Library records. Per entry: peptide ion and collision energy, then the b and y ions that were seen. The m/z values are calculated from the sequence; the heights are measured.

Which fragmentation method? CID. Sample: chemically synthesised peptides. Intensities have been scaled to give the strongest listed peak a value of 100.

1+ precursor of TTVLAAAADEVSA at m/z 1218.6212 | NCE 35
[1042.5415, 100] = b11,
[1129.5735, 96] = b12,
[943.4731, 50] = b10,
[814.4305, 11] = b9,
[699.4036, 8] = b8,
[1016.5259, 7] = y11,
[628.3665, 6] = b7,
[557.3293, 5] = b6,
[733.3363, 5] = y8,
[486.2922, 3] = b5,
[917.4575, 3] = y10,
[1117.5735, 3] = y12,
[415.2551, 2] = b4,
[662.2991, 2] = y7,
[804.3734, 2] = y9

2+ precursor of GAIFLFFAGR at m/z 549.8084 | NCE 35
[597.3143, 100] = y5,
[502.3024, 75] = b5,
[450.2459, 59] = y4,
[521.2977, 49] = y9^2+,
[649.3708, 48] = b6,
[857.4669, 47] = y7,
[710.3984, 41] = y6,
[867.4763, 41] = b8,
[485.7791, 27] = y8^2+,
[303.1775, 26] = y3,
[232.1404, 24] = y2,
[796.4392, 22] = b7,
[389.2183, 20] = b4,
[242.1499, 13] = b3,
[924.4978, 10] = b9,
[175.1190, 6] = y1,
[429.2371, 5] = y7^2+,
[970.5509, 5] = y8,
[355.7029, 2] = y6^2+

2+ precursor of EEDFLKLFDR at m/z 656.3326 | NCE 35
[634.2719, 100] = b5,
[527.2900, 71] = y8^2+,
[678.3933, 49] = y5,
[550.2984, 46] = y4,
[591.8113, 43] = y9^2+,
[791.4774, 34] = y6,
[437.2143, 30] = y3,
[1137.5463, 28] = b9,
[521.1878, 27] = b4,
[469.7766, 22] = y7^2+,
[396.2423, 19] = y6^2+,
[374.1194, 14] = b3,
[938.5458, 12] = y7,
[1053.5728, 11] = y8,
[569.2768, 10] = b9^2+,
[1182.6154, 10] = y9,
[1022.5193, 8] = b8,
[438.2291, 7] = b7^2+,
[339.7003, 6] = y5^2+,
[875.4509, 5] = b7,
[290.1459, 4] = y2,
[511.7633, 4] = b8^2+,
[259.0925, 2] = b2,
[381.6871, 2] = b6^2+,
[762.3668, 2] = b6

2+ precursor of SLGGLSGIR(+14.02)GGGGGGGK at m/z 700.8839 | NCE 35
[600.8258, 100] = y15^2+,
[973.5174, 41] = y12,
[886.4854, 25] = y11,
[546.2631, 16] = y8,
[572.3038, 15] = b7,
[657.3679, 15] = y16^2+,
[487.2623, 14] = y12^2+,
[1200.6444, 14] = y15,
[716.3798, 11] = y9,
[855.5047, 10] = b9,
[829.4639, 8] = y10,
[1254.6549, 8] = b16,
[443.7463, 7] = y11^2+,
[543.8044, 7] = y13^2+,
[1197.6334, 6] = b15,
[1083.5906, 5] = b13,
[1140.6119, 5] = b14,
[315.1663, 4] = b4,
[599.3204, 4] = b15^2+,
[969.5476, 4] = b11,
[1026.5691, 4] = b12,
[1086.6014, 4] = y13,
[375.1987, 3] = y5,
[428.2504, 3] = b5,
[432.2201, 3] = y6,
[489.2416, 3] = y7,
[570.8096, 3] = b14^2+,
[685.3879, 3] = b8,
[912.5261, 3] = b10,
[1143.6229, 3] = y14,
[261.1557, 2] = y3,
[318.1772, 2] = y4,
[515.2824, 2] = b6,
[542.2989, 2] = b13^2+,
[627.8311, 2] = b16^2+,
[258.1448, 1] = b3,
[456.7667, 1] = b10^2+

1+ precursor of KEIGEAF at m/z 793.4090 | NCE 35
[628.3301, 100] = b6,
[557.2930, 62] = b5,
[371.2289, 44] = b3,
[536.2715, 27] = y5,
[258.1448, 25] = b2,
[665.3141, 9] = y6,
[428.2504, 8] = b4,
[366.1660, 3] = y3,
[423.1874, 2] = y4,
[237.1234, 1] = y2

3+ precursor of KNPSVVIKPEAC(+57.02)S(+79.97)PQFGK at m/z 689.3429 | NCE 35
[912.4417, 100] = y16^2+,
[969.4632, 85] = y17^2+,
[576.3140, 67] = y5,
[863.9153, 59] = y15^2+,
[738.4509, 37] = b7,
[600.7414, 34] = y10^2+,
[770.8651, 34] = y13^2+,
[1200.4755, 28] = y10,
[721.3309, 25] = y12^2+,
[903.3430, 23] = y7,
[866.5458, 20] = b8,
[664.7889, 19] = y11^2+,
[552.2150, 18] = y9^2+,
[625.3668, 17] = b6,
[662.3581, 16] = b12^2+,
[931.9471, 14] = b16^2+,
[960.4579, 14] = b17^2+,
[526.2984, 13] = b5,
[351.2027, 12] = y3,
[582.3428, 12] = b11^2+,
[820.3993, 12] = y14^2+,
[858.4130, 11] = b15^2+,
[546.8242, 9] = b10^2+,
[243.1452, 8] = b2,
[479.2613, 8] = y4,
[974.3801, 8] = y8,
[743.3124, 7] = y6,
[745.8573, 7] = b13^2+,
[1103.4227, 7] = y9,
[288.6606, 5] = y5^2+,
[487.6937, 5] = y8^2+,
[482.3029, 4] = b9^2+,
[340.1979, 3] = b3,
[369.7291, 3] = b7^2+,
[427.2299, 3] = b4,
[452.1751, 3] = y7^2+,
[1328.5704, 3] = y11,
[204.1343, 2] = y2,
[240.1343, 2] = y4^2+,
[313.1870, 2] = b6^2+,
[372.1598, 2] = y6^2+,
[433.7766, 2] = b8^2+,
[963.5986, 2] = b9,
[1441.6545, 2] = y12,
[794.3837, 1] = b14^2+,
[1092.6411, 1] = b10

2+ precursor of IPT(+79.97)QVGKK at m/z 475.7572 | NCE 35
[370.6888, 100] = y6^2+,
[419.2151, 81] = y7^2+,
[804.4016, 16] = b7,
[559.3562, 12] = y5,
[740.3702, 11] = y6,
[837.4230, 11] = y7,
[392.1581, 10] = b3,
[211.1441, 9] = b2,
[431.2976, 9] = y4,
[332.2292, 7] = y3,
[619.2851, 6] = b5,
[147.1128, 4] = y1,
[520.2167, 2] = b4,
[676.3066, 2] = b6,
[275.2078, 1] = y2

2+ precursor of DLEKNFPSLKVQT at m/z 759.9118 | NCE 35
[700.3826, 100] = b12^2+,
[772.4564, 82] = y7,
[747.3672, 57] = b6,
[1033.5676, 51] = y9,
[702.3983, 44] = y12^2+,
[919.5247, 44] = y8,
[1172.6310, 44] = b10,
[636.3533, 42] = b11^2+,
[1271.6995, 41] = b11,
[1044.5360, 39] = b9,
[581.3350, 36] = y10^2+,
[475.2875, 29] = y4,
[600.2988, 24] = b5,
[645.8563, 23] = y11^2+,
[588.3715, 11] = y5,
[675.4036, 11] = y6,
[358.1609, 10] = b3,
[586.8192, 9] = b10^2+,
[1161.6626, 9] = y10,
[248.1241, 8] = y2,
[844.4199, 8] = b7,
[486.2558, 7] = b4,
[229.1183, 6] = b2,
[347.1925, 6] = y3,
[931.4520, 6] = b8,
[1290.7052, 3] = y11,
[338.2054, 2] = y6^2+,
[460.2660, 2] = y8^2+,
[522.7717, 2] = b9^2+,
[386.7318, 1] = y7^2+,
[466.2296, 1] = b8^2+,
[517.2875, 1] = y9^2+

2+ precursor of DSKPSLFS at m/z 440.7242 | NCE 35
[775.3985, 100] = b7,
[388.2029, 77] = b7^2+,
[628.3301, 64] = b6,
[428.2140, 37] = b4,
[383.2107, 34] = y7^2+,
[550.2871, 31] = y5,
[253.1183, 28] = y2,
[678.3821, 21] = y6,
[331.1612, 12] = b3,
[203.0663, 8] = b2,
[339.6947, 6] = y6^2+,
[366.2024, 5] = y3,
[515.2460, 4] = b5,
[258.1266, 2] = b5^2+,
[314.6687, 2] = b6^2+,
[453.2344, 1] = y4

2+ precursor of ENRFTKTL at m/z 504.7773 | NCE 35
[439.2299, 100] = b7^2+,
[776.4050, 76] = b6,
[440.2560, 34] = y7^2+,
[233.1496, 24] = y2,
[648.3100, 11] = b5,
[388.7061, 7] = b6^2+,
[400.1939, 6] = b3,
[361.2445, 5] = y3,
[547.2623, 3] = b4,
[383.2345, 2] = y6^2+,
[462.2922, 2] = y4,
[609.3607, 2] = y5,
[765.4617, 2] = y6,
[877.4526, 1] = b7

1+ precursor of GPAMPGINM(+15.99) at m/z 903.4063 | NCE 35
[547.2545, 100] = y5,
[678.2949, 21] = y6,
[624.3174, 19] = b7,
[738.3604, 10] = b8,
[511.2333, 3] = b6,
[280.0962, 2] = y2,
[454.2119, 2] = b5

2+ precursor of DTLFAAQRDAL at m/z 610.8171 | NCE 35
[545.2698, 100] = b10^2+,
[509.7513, 30] = b9^2+,
[602.3256, 29] = y5,
[744.3999, 19] = y7,
[673.3628, 16] = y6,
[474.2671, 12] = y4,
[891.4683, 12] = y8,
[548.2715, 11] = b5,
[477.2344, 9] = b4,
[1089.5323, 9] = b10,
[502.7798, 8] = y9^2+,
[1018.4952, 8] = b9,
[903.4683, 7] = b8,
[330.1660, 6] = b3,
[619.3086, 6] = b6,
[553.3036, 5] = y10^2+,
[747.3672, 5] = b7,
[452.2378, 4] = b8^2+,
[446.2378, 3] = y8^2+,
[203.1390, 2] = y2,
[217.0819, 1] = b2,
[318.1660, 1] = y3,
[1004.5524, 1] = y9

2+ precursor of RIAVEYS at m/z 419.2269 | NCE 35
[732.4039, 100] = b6,
[569.3406, 88] = b5,
[269.1132, 57] = y2,
[366.7056, 48] = b6^2+,
[440.2980, 25] = b4,
[398.1558, 18] = y3,
[341.2296, 10] = b3,
[270.1924, 6] = b2,
[497.2242, 3] = y4